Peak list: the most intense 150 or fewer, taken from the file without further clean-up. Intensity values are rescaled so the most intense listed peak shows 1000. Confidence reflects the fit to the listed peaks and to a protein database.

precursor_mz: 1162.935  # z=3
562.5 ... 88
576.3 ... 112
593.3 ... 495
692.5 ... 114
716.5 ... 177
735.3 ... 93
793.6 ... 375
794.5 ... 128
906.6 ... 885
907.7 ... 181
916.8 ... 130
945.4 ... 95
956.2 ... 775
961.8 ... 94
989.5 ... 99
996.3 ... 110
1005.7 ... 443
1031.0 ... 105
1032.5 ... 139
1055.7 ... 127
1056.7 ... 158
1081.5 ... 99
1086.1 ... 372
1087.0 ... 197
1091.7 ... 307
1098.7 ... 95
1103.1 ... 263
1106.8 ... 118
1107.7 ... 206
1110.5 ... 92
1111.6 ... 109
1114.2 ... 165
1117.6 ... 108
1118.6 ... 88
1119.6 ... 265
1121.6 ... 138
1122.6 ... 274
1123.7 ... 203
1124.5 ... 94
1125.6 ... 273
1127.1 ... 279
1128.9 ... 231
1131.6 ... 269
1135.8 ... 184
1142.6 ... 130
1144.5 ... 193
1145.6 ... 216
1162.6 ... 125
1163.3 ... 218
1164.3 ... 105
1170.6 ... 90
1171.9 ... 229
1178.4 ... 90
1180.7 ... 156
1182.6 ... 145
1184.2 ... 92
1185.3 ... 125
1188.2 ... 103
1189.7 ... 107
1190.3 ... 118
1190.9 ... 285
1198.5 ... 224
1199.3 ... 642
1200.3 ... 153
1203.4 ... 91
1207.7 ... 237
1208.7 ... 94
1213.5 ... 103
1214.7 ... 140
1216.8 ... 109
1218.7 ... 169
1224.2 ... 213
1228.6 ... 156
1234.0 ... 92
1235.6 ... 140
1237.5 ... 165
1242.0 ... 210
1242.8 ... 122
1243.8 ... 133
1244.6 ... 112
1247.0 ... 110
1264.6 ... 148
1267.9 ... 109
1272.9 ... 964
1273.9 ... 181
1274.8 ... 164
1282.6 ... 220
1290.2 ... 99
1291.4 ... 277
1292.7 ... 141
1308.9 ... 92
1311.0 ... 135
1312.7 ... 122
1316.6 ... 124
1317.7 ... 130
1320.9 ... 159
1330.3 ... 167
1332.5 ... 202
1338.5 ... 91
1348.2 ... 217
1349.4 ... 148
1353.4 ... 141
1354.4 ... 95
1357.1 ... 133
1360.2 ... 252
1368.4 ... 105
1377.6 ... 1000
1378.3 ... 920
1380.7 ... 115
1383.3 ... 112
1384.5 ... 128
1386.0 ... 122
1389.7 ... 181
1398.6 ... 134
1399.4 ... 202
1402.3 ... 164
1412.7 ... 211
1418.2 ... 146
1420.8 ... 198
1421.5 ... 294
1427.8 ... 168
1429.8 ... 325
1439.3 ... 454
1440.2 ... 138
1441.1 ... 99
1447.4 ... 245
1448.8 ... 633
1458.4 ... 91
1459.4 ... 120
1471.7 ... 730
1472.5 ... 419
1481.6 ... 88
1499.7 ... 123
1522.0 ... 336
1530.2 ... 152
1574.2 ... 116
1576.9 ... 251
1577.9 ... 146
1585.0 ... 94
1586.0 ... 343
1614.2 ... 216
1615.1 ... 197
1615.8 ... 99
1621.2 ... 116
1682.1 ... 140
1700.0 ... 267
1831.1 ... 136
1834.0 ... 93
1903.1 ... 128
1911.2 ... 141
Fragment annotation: 1377.6 y24++, 906.6 y8, 956.2 y17++, 1471.7 y26++, 593.3 y5, 1005.7 y9, 793.6 y7, 1086.1 y19++, 1091.7 b10, 1291.4 b23++, 1700.0 y15, 1614.2 y29++, 1242.0 b22++, 716.5 b7-H2O, 1398.6 b25++, 1903.1 b17, 794.5 y7 isotope, 1106.8 y10, 692.5 y6, 1585.0 y14, 1308.9 y12
Best match: LFGEVTSPLFPKPYPNN(+0.98)FETTTVITVPTGYR
How sure: low, 60%
Competing matches: LFGEVTSPLFPKPYPN(+0.98)NFETTTVITVPTGYR - very low, 30%
Species: Homo sapiens
Precursor neutral mass: 3485.783 Da

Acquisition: The sample originates from Homo sapiens. Conditions of this sample: material: blood plasma, immunodepleted of 14 abundant proteins. Protease used: trypsin. Fragmentation: CID; instrument: LTQ Orbitrap Elite. Fragment m/z values are accurate only to about 0.5.